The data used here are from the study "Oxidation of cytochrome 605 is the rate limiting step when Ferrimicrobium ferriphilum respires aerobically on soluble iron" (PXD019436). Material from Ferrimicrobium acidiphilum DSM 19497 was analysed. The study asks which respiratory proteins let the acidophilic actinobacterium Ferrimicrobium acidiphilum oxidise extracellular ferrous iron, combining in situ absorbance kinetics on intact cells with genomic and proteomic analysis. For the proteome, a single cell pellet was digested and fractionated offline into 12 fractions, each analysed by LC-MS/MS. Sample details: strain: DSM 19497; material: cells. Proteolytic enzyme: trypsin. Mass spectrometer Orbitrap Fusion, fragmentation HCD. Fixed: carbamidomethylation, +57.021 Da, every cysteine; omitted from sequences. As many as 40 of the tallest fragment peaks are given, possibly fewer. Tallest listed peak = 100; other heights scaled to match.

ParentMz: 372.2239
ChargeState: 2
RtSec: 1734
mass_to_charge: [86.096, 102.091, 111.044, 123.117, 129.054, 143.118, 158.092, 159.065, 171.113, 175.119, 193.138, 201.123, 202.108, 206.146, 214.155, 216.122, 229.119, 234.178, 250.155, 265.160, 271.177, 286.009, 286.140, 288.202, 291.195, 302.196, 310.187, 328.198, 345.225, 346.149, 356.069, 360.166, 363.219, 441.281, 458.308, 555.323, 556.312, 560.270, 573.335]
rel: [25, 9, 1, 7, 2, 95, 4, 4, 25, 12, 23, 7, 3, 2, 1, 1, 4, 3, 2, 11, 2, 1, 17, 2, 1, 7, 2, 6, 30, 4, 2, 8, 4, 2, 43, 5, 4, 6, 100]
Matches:
1. GLDLGLR, probability 99%
Modified residues: none | Theoretical neutral mass: 742.4337 Da | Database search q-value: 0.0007 | Protein: Type III pantothenate kinase (coaX, A0A0D8FUN5) | Location: 105-111 | Protein's organism: Ferrimicrobium acidiphilum | Measured neutral mass: 742.433 Da
Matched peaks: 573.335 -> y5; 143.118 -> a2; 458.308 -> y4; 345.225 -> y3; 86.096 -> imm L/I; 171.113 -> b2; 286.140 -> b3; 175.119 -> y1; 201.123 -> int LD-CO; 328.198 -> y3-NH3; 555.323 -> y5-H2O; 556.312 -> y5-NH3; 363.219 -> prec-H2O++; 158.092 -> y1-NH3; 229.119 -> int LD; 271.177 -> y2-NH3; 288.202 -> y2; 441.281 -> y4-NH3